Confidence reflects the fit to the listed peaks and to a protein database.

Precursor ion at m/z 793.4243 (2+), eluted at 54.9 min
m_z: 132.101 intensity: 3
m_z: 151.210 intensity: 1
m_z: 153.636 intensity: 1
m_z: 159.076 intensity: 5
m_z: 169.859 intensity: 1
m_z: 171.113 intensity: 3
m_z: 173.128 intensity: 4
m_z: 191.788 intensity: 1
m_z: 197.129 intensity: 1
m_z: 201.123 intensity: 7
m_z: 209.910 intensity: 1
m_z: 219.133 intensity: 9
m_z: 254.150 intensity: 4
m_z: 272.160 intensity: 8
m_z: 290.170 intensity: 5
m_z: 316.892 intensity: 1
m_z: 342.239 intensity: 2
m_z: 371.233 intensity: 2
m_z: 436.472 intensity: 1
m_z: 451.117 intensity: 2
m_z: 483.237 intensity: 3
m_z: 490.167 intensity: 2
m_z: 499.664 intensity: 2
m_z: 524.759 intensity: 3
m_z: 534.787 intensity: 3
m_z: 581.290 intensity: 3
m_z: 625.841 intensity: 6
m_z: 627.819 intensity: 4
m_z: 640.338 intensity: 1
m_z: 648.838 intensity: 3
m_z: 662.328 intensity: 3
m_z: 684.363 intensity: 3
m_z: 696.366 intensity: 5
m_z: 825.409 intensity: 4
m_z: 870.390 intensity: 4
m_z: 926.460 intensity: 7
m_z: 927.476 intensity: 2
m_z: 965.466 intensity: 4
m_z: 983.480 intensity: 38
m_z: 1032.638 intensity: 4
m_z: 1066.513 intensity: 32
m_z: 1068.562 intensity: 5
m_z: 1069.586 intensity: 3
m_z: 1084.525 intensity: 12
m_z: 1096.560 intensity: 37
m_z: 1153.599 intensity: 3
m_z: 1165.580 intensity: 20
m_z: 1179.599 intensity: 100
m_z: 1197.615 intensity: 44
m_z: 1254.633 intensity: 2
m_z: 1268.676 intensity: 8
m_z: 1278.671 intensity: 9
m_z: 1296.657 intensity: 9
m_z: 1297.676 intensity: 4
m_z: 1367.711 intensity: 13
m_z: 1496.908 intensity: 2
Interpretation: IPRDVDETGITVASL
Match confidence: 99%
Modified residues: none
Bonds covered: 9 of 14
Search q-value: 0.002
Taxon: Homo sapiens
Precursor neutral mass: 1584.834 Da
Fragment assignments: 132.101 (y1) | 159.076 (int. TG) | 171.113 (int. GI) | 201.123 (y2-H2O) | 219.133 (y2) | 272.160 (y3-H2O) | 290.170 (y3) | 371.233 (y4-H2O) | 483.237 (b9-H2O++) | 640.338 (b12-NH3++) | 648.838 (b12++) | 684.363 (b13++) | 696.366 (b6) | 825.409 (b7) | 926.460 (b8) | 965.466 (b9-H2O) | 983.480 (b9) | 1068.562 (a10) | 1096.560 (b10) | 1179.599 (b11-H2O) | 1197.615 (b11) | 1268.676 (a12) | 1278.671 (b12-H2O) | 1296.657 (b12) | 1367.711 (b13)

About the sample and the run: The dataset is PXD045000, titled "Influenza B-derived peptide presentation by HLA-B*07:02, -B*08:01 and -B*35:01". Material from Homo sapiens was analysed. Recorded for this sample: strain: C1R.B*07:02; material: B-lymphoblastoid cells; genotype: transfected with HLA-B*07:02; treatment: uninfected; extract: HLA class I peptides immunopurified with W6/32 antibody; fraction: pool 1. No enzymatic digestion preceded the measurement of these peptides. Recorded on Q Exactive.